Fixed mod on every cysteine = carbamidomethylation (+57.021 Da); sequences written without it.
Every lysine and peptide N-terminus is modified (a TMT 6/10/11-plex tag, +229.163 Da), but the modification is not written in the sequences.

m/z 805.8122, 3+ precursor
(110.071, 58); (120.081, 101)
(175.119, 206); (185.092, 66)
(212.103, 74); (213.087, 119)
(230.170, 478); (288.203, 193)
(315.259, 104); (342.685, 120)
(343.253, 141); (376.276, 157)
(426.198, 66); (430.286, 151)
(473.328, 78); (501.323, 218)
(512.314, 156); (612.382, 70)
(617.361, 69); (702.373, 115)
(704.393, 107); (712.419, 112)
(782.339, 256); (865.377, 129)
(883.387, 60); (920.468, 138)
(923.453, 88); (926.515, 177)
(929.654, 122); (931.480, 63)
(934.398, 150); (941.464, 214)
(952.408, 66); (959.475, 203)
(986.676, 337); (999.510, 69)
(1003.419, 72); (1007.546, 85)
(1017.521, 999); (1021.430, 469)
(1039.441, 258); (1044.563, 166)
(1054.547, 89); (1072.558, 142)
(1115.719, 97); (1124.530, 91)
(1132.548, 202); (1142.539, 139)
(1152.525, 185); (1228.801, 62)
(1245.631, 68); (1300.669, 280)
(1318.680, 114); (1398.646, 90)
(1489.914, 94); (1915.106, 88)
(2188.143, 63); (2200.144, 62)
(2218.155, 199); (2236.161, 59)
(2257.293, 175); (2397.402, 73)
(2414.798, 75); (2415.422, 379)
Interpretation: ISAPNVDFNLEGPKVK
Certainty: secure
Alternatives: none
Calculated monoisotopic mass: 2414.4142 Da; Share of listed intensity explained: 30%; Bonds covered: 10 of 15; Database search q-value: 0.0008; Protein: Neuroblast differentiation-associated protein AHNAK (AHNAK, Q09666); Protein positions: 5447-5462; Protein's organism: Homo sapiens; Observed mass: 2414.415 Da; Residues whose order the peaks leave open: P4-N5, V6-D7, F8-N9, P13-V15
Identified fragments: y1 (376.276) | y4 (929.654) | y5 (986.676) | y6 (1115.719) | y7 (1228.801) | y9 (1489.914) | y13 (1915.106) | b1 (343.253) | b2 (430.286) | b3 (501.323) | b5 (712.419) | b7 (926.515) | a1 (315.259) | a3 (473.328) | p (2415.422) | PNVD internal (426.198) | F immonium (120.081) | tag ion (230.170)

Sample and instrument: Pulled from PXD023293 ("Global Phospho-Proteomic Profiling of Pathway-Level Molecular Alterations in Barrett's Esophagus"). Sample origin: Homo sapiens. The sample: material: esophageal biopsy; multiplexed: Barrett's esophagus, paired adjacent normal and non-Barrett's control biopsies. The digestion used trypsin. For these measurements the instrument was Q Exactive HF-X. These are deconvoluted peaks, so an ion of higher charge, the precursor included, can appear at its 1+ m/z.